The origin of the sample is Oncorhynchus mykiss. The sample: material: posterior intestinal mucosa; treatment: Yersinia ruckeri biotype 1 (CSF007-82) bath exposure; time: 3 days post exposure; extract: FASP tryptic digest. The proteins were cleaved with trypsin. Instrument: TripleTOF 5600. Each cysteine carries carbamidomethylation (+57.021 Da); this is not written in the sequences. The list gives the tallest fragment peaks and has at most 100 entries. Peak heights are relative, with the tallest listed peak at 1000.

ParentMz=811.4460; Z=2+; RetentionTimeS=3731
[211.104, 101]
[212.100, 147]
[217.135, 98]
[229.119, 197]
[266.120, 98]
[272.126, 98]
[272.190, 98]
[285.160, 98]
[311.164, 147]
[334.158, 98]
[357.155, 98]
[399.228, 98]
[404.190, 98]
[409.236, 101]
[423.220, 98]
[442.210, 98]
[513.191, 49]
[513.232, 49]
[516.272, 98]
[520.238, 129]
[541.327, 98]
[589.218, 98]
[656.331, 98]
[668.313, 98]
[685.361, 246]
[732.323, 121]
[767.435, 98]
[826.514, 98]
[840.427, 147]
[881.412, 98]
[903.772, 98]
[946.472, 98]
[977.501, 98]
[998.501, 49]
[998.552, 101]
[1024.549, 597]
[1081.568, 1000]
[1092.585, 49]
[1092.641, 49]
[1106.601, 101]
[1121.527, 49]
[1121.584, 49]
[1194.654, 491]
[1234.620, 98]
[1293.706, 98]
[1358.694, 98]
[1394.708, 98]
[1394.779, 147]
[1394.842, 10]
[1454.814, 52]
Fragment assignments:
- 211.10: b2-NH3
- 541.33: b5
- 685.36: y6
- 1024.55: y9
- 1081.57: y10
- 1194.65: y11
- 1293.71: y12
- 1394.78: y13
Sequences that fit:
1) VQTVLGPIEPDQLGR 0.90
Formula: C71H120N20O23
Error: -3.7 ppm
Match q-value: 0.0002
Stretches of unproven order: V1-Q2, P7-E9, P10-R15